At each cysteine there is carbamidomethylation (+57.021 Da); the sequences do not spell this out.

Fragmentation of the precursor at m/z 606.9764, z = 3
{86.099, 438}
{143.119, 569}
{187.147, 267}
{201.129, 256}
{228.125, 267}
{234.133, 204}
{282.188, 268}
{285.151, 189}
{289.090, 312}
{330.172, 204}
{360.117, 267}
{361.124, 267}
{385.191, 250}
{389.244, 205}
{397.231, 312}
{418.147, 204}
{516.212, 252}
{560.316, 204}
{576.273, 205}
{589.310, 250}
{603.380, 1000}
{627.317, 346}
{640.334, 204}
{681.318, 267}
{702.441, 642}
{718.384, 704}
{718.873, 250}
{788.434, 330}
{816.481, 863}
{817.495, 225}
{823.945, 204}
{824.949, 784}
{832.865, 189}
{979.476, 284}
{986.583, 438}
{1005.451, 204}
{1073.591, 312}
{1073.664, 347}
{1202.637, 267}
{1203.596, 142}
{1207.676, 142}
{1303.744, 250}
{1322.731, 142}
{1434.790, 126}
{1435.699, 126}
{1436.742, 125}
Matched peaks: 389.244: y3 +TIR | 603.380: y5 +TL | 702.441: y6 +V | 816.481: y7 +N | 986.583: y9 +GL | 360.117: b3 +[Acetyl]-MDA | 516.212: b5 +GV | 285.151: GLN internal
Shortlist: {"[Acetyl]-MDAGVTESGLNVTLTIR": "99%"}
Precursor mass error: -6.6 ppm | Backbone bonds with an ion: 7 of 16 | Protein's organism: Homo sapiens

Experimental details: organism=Homo sapiens. Recorded for this sample: strain: 201B7 induced pluripotent stem cell line (passage 32); material: cell lysate tryptic digest. The protease here was trypsin. Data were collected on TripleTOF 5600.